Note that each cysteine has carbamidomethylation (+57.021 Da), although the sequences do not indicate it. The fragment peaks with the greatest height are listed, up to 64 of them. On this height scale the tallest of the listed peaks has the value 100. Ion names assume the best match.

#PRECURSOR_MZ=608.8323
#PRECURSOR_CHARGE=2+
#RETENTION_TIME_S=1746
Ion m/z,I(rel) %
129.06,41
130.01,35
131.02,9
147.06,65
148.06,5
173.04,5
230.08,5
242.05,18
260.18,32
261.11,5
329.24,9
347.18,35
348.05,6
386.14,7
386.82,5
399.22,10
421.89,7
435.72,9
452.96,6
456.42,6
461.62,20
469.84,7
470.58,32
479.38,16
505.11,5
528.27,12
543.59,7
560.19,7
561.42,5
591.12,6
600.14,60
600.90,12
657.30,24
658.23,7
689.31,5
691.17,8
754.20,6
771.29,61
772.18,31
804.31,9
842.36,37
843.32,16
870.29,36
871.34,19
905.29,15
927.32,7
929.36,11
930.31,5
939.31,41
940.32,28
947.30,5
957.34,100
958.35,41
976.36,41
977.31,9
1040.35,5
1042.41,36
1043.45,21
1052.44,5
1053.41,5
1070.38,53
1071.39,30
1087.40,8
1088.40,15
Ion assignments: 147.06 y1, 260.18 y2, 347.18 y3, 560.19 y5, 689.31 y6, 947.30 y8, 399.22 b3, 528.27 b4, 657.30 b5, 771.29 b6, 386.14 b6(2+), 870.29 b7, 435.72 b7(2+), 957.34 b8, 479.38 b8(2+), 1070.38 b9, 929.36 y8-H2O, 754.20 b6-NH3, 1052.44 b9-H2O, 129.06 a1, 242.05 a2 or y2-H2O, 329.24 b5(2+) or y3-H2O, 600.14 precursor-H2O(2+), 658.23 b5 M+1, 772.18 b6 M+1, 871.34 b7 M+1, 958.35 b8 M+1, 1071.39 b9 M+1
Shortlist:
#1 RLEEENVSLK: secure, 99%
Modified residues: none
Chemical formula: C51H89N15O19
Calculated mass: 1215.6459 Da
Precursor error: +3.4 ppm
Share of listed intensity explained: 60%
Backbone bonds with an ion: 8 of 9
Protein's organism: Exaiptasia diaphana

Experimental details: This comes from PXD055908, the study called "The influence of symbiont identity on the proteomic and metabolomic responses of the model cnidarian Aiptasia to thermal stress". This sample is of Exaiptasia diaphana origin. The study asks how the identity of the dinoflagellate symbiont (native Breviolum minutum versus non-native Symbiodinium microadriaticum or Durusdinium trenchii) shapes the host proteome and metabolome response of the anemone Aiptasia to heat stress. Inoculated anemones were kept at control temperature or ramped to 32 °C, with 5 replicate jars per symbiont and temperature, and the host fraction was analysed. Conditions of this sample: material: host tissue fraction (symbionts removed). Protein digestion was performed with trypsin. Measured on Orbitrap Fusion Lumos (HCD). Expect fragment mass errors of up to 0.5 m/z.